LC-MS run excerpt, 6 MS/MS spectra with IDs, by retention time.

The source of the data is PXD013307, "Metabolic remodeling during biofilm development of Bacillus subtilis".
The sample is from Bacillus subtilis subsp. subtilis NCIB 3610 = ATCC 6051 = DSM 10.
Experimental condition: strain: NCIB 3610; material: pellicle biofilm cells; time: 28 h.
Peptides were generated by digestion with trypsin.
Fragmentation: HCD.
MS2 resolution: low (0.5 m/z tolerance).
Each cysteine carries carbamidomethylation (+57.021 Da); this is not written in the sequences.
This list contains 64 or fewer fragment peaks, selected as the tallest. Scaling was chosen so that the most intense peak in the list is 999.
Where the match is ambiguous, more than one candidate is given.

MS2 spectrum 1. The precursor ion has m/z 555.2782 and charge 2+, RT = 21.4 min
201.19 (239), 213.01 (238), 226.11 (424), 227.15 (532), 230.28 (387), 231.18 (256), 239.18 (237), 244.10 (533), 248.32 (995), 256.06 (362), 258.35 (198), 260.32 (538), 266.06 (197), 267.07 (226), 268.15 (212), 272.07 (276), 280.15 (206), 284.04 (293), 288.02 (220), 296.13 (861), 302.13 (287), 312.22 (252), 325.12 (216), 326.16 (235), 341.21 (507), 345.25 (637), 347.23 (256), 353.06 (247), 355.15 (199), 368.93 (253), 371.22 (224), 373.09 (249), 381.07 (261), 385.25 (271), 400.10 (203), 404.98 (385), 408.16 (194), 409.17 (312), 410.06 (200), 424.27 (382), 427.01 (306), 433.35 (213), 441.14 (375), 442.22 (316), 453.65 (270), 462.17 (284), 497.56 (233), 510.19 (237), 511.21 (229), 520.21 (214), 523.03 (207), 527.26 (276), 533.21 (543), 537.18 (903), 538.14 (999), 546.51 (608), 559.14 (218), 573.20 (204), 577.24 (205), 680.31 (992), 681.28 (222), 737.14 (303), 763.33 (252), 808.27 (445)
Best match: DADKFGEVTK
How sure: confident, 99%
Other possibilities: n/a
Modified residues: none; Molecular formula: C48H76N12O18; Explained intensity: 28%; Cleavages seen: 6 of 9; Organism: Bacillus subtilis; Observed mass: 1108.542 Da
Peak annotations:
y2 248.32
y3 347.23
y5 533.21
y5++ 267.07
y6 680.31
y7 808.27
y7++ 404.98
y8++ 462.17
b3 302.13
b5 577.24
b7 763.33
b3-H2O 284.04
b5-H2O 559.14
precursor-H2O++ 546.51
y6 isotope 681.28

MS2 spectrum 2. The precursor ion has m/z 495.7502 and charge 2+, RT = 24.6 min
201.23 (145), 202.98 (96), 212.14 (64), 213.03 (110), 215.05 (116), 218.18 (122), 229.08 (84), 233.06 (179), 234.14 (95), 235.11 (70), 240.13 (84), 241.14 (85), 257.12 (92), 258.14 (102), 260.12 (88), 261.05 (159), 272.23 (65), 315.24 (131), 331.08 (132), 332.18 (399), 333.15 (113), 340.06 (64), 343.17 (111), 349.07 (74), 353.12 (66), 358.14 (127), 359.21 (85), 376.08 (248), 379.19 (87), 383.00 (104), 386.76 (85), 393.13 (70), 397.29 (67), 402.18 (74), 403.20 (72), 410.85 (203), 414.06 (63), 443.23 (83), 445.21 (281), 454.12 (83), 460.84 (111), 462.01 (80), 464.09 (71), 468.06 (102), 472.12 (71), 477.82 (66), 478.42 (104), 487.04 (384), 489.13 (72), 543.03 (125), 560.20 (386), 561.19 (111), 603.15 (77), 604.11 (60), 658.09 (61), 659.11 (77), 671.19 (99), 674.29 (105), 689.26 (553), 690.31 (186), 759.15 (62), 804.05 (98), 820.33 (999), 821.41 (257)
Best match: AVMEDINAK
How sure: confident, 99%
Other possibilities: n/a
Modified residues: none; Molecular formula: C41H71N11O15S; Explained intensity: 44%; Cleavages seen: 6 of 8; Organism: Bacillus subtilis; Observed mass: 989.486 Da
Peak annotations:
y2 218.18
y3 332.18
y4 445.21
y5 560.20
y6 689.26
y7 820.33
y7++ 410.85
b6 659.11
precursor-H2O++ 487.04
y5 isotope 561.19
y6 isotope 690.31
y7 isotope 821.41

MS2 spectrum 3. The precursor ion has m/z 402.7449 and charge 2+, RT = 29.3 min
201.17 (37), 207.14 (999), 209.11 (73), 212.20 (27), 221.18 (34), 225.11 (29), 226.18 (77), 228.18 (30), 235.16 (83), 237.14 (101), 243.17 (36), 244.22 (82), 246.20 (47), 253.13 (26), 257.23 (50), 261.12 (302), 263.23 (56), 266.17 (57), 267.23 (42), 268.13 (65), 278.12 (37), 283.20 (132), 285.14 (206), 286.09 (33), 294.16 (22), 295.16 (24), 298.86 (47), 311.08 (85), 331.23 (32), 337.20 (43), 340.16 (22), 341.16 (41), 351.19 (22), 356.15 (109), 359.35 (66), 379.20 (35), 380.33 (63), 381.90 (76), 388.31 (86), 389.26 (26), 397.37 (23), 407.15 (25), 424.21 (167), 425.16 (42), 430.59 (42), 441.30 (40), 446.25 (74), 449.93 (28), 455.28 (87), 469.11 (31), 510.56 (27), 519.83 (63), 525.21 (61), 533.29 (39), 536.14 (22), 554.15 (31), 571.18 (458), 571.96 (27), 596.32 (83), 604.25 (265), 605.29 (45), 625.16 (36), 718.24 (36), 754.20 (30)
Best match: SIASSLVK
How sure: fairly confident, 90%
Other possibilities: n/a
Modified residues: none; Molecular formula: C35H65N9O12; Explained intensity: 10%; Cleavages seen: 3 of 7; Organism: Bacillus subtilis; Observed mass: 803.475 Da
Peak annotations:
y2 246.20
y5 533.29
y6 604.25
b2 201.17
a3 244.22
y6 isotope 605.29

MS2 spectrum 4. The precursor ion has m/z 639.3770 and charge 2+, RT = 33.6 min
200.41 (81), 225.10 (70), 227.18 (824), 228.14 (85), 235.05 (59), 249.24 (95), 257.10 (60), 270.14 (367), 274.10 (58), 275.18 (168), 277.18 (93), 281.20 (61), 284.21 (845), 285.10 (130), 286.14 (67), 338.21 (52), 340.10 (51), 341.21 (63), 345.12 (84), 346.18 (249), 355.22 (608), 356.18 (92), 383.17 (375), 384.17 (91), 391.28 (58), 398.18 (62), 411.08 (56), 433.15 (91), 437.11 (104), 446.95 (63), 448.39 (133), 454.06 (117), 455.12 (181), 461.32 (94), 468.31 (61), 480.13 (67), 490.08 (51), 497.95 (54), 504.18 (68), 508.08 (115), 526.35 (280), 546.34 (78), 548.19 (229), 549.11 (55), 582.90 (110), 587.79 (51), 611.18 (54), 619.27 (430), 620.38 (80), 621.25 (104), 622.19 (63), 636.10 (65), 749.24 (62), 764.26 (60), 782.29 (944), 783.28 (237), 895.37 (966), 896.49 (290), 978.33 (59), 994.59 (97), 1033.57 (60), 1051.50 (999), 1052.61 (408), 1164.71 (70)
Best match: LLGVIYASDAKK
How sure: confident, 99%
Other possibilities: n/a
Modified residues: none; Molecular formula: C59H100N14O17; Explained intensity: 74%; Cleavages seen: 10 of 11; Organism: Bacillus subtilis; Observed mass: 1276.739 Da
Peak annotations:
y2 275.18
y3 346.18
y4 461.32
y5 548.19
y6 619.27
y7 782.29
y8 895.37
y8++ 448.39
y9 994.59
y9++ 497.95
y10 1051.50
y10++ 526.35
y11 1164.71
y11++ 582.90
b2 227.18
b3 284.21
b4 383.17
y2-H2O 257.10
y7-H2O 764.26
y10-H2O 1033.57
a4 355.22
a5 468.31
b4 isotope 384.17
y5 isotope 549.11
y6 isotope 620.38
y7 isotope 783.28
y8 isotope 896.49
y10 isotope 1052.61

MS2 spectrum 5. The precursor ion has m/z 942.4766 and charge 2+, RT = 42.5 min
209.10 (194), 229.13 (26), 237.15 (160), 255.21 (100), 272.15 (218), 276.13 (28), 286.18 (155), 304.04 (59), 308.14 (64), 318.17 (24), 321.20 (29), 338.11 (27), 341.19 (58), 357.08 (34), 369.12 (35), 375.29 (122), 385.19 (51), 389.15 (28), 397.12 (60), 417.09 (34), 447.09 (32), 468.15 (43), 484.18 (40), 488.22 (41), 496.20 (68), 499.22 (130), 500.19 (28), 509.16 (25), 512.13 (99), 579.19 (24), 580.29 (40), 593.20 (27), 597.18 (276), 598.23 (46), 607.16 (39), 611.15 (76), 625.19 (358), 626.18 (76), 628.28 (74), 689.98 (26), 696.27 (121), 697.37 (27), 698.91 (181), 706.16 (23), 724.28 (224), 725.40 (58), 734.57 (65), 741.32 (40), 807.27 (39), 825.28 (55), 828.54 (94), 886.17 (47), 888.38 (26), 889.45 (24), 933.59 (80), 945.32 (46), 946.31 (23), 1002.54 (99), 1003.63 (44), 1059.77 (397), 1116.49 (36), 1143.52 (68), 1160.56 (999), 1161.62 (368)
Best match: IDGMAHVTGGGFIENIPR
How sure: confident, 99%
Other possibilities: n/a
Modified residues: none; Molecular formula: C82H130N24O25S; Explained intensity: 71%; Cleavages seen: 14 of 17; Organism: Bacillus subtilis; Observed mass: 1882.939 Da
Peak annotations:
y2 272.15
y3 385.19
y4 499.22
y5 628.28
y6 741.32
y7 888.38
y9 1002.54
y10 1059.77
y11 1160.56
y13++ 698.91
y16++ 828.54
b2 229.13
b3 286.18
b4 417.09
b5 488.22
b6 625.19
b7 724.28
b8 825.28
y2-NH3 255.21
b6-H2O 607.16
b8-H2O 807.27
a4 389.15
a6 597.18
a7 696.27
precursor-H2O++ 933.59
y4 isotope 500.19
b6 isotope 626.18
b7 isotope 725.40
y9 isotope 1003.63
y11 isotope 1161.62

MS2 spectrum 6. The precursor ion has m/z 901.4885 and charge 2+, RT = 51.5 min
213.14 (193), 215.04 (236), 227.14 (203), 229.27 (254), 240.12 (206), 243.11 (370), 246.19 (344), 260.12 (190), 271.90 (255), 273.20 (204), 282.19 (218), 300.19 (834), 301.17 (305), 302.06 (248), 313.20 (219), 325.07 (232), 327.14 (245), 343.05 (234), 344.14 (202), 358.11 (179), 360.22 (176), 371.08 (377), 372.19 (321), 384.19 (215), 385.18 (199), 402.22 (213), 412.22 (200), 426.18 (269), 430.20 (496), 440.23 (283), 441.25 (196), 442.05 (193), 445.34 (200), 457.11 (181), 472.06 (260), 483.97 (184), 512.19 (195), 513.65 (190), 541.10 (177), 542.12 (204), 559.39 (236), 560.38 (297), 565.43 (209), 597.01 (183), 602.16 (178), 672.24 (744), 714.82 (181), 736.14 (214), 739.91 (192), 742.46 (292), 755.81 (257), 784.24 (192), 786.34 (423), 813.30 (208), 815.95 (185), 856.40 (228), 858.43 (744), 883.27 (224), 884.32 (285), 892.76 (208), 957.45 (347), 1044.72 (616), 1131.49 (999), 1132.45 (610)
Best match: SVIASGGVSSVADLEALAR
How sure: confident, 99%
Other possibilities: n/a
Modified residues: none; Molecular formula: C76H132N22O28; Explained intensity: 40%; Cleavages seen: 10 of 18; Organism: Bacillus subtilis; Observed mass: 1800.962 Da
Peak annotations:
y2 246.19
y4 430.20
y5 559.39
y6 672.24
y8 858.43
y9 957.45
y10 1044.72
y11 1131.49
b3 300.19
b4 371.08
y4-H2O 412.22
y5-NH3 542.12
b3-H2O 282.19
b5-H2O 440.23
y11 isotope 1132.45